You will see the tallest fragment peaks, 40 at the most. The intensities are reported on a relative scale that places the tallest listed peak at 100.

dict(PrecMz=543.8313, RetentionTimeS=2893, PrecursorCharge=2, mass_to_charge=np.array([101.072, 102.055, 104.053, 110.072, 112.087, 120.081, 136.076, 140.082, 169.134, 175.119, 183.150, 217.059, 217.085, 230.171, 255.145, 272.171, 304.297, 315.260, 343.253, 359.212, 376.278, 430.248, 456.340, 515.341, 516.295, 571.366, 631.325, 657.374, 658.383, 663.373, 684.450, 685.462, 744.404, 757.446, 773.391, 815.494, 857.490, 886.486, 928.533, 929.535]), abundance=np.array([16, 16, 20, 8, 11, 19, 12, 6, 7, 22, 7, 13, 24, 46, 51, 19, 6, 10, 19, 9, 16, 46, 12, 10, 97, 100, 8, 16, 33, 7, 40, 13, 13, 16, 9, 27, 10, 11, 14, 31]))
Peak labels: Imm-M (104.053) | Imm-R-NH3 (112.087) | y1+ (175.119) | tag ion (230.171) | y2-NH3+ (255.145) | y2+ (272.171) | a1+ (315.260) | b1+ (343.253) | b2+ (456.340) | y4+ (516.295) | b3+ (571.366) | y5+ (631.325) | b4+ (684.450) | y6+ (744.404) | b5+ (815.494)
Candidate: [TMT6plex]-LLDLMPR
Posterior probability: 0.99
Modifications: a TMT 6/10/11-plex tag on the N-terminus; Theoretical neutral mass: 1085.6470 Da; Bond coverage: 6 of 6; Measured neutral mass: 1085.648 Da; Order not fixed by the main ion series: none

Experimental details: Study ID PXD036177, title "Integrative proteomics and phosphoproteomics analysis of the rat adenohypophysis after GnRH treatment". Taxon: Rattus norvegicus. Sample details: material: adenohypophysis; multiplexed conditions: negative control and GnRH (gonadorelin) treated. Proteins were digested with trypsin. Fragmentation was carried out by HCD, with Q Exactive HF as the instrument.